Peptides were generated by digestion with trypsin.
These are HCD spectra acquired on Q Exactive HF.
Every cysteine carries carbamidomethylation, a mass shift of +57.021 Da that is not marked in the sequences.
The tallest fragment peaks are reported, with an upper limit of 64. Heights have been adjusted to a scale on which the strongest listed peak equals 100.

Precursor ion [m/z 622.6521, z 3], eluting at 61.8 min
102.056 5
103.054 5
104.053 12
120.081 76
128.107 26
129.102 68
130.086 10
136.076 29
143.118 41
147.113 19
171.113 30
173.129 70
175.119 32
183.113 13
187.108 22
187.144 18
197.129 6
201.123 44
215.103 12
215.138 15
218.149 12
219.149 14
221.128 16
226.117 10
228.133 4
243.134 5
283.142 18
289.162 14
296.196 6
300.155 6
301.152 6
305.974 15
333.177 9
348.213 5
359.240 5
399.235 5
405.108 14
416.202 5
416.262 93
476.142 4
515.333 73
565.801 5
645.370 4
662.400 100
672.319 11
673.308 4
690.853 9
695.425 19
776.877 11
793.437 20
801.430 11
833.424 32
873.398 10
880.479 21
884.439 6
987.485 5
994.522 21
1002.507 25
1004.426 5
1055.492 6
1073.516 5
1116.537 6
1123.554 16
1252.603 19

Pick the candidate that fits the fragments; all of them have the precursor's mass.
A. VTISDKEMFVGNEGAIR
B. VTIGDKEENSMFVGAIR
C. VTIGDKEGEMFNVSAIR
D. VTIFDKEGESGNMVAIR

The answer is B.

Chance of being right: 0.99
Fragment ions: 175.119 y_1; 359.240 y_3; 416.262 y_4; 515.333 y_5; 662.400 y_6; 793.437 y_7; 880.479 y_8; 994.522 y_9; 1123.554 y_10; 1252.603 y_11; 690.853 y_12^2; 776.877 y_14^2; 833.424 y_15^2; 201.123 b_2; 1073.516 b_10; 399.235 y_4-NH3; 645.370 y_6-NH3; 183.113 b_2-H2O; 296.196 b_3-H2O; 1055.492 b_10-H2O; 173.129 a_2; 143.118 internal IG-CO; 171.113 internal IG; 187.144 internal TI-CO; 197.129 internal TI-H2O; 215.138 internal TI; 228.133 internal VGA; 301.152 internal GDK; 102.056 Imm-E; 104.053 Imm-M; 120.081 Imm-F